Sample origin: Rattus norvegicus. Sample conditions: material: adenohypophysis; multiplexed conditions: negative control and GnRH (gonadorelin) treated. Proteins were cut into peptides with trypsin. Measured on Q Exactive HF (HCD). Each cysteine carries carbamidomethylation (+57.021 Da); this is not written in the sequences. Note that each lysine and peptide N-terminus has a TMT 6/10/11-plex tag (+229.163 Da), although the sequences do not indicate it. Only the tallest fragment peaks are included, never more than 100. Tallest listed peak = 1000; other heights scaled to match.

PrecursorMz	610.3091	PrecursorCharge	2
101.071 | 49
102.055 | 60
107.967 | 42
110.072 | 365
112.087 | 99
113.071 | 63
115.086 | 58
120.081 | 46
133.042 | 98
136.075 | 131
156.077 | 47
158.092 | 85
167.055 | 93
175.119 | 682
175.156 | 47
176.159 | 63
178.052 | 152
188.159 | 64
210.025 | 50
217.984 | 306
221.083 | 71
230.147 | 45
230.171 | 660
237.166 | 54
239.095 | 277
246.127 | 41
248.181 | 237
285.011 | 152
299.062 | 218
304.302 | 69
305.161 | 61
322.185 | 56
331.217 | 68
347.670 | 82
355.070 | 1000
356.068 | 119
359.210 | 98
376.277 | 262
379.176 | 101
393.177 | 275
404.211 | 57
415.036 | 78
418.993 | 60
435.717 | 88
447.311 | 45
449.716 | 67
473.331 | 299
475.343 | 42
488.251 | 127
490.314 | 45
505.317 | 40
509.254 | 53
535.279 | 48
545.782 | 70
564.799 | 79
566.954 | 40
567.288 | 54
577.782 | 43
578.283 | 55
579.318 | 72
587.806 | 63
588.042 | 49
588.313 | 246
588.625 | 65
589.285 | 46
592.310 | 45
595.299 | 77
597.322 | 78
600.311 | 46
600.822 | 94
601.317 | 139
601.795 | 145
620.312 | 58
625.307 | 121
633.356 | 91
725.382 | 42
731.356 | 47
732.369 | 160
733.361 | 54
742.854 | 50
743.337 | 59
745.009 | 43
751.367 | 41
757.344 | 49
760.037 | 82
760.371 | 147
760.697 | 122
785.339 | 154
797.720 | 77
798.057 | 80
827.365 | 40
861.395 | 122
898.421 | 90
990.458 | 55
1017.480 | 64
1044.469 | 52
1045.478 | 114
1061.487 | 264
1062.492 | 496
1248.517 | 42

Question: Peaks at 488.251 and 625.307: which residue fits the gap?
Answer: The spacing comes out at 137.056. That corresponds to histidine (H), residue mass 137.059.

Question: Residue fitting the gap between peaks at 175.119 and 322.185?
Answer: A residue mass of 147.068, that of phenylalanine (F), matches the observed gap of 147.066.

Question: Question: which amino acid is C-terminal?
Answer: Arginine (R)

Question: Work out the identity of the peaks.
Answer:
mz,ion
175.119,y1 +R
322.185,y2 +F
595.299,y4 +CI
861.395,y6 +EH
359.210,b1 +E
488.251,b2 +E
625.307,b3 +H
785.339,b4 +C
393.177,b4++
898.421,b5 +I
449.716,b5++
1045.478,b6 +F
158.092,y1-NH3
305.161,y2-NH3
331.217,a1
597.322,a3
757.344,a4
601.795,precursor-NH3++
102.055,immonium E
110.072,immonium H
112.087,immonium R-NH3
120.081,immonium F
133.042,immonium C(cam)
230.171,cleaved tag

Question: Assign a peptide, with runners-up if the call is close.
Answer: EEHCIFR
P(correct): 0.99

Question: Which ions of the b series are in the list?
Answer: b1, b2, b3, b4, b5 and b6.

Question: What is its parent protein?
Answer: Kinesin-like protein KIF1A (Kif1a, F1M4A4), residues 547 to 553; the same sequence is also encoded elsewhere (other genes: 2).

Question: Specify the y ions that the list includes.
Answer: y1, y2, y4 and y6.

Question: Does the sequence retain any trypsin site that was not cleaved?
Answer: No missed cleavages.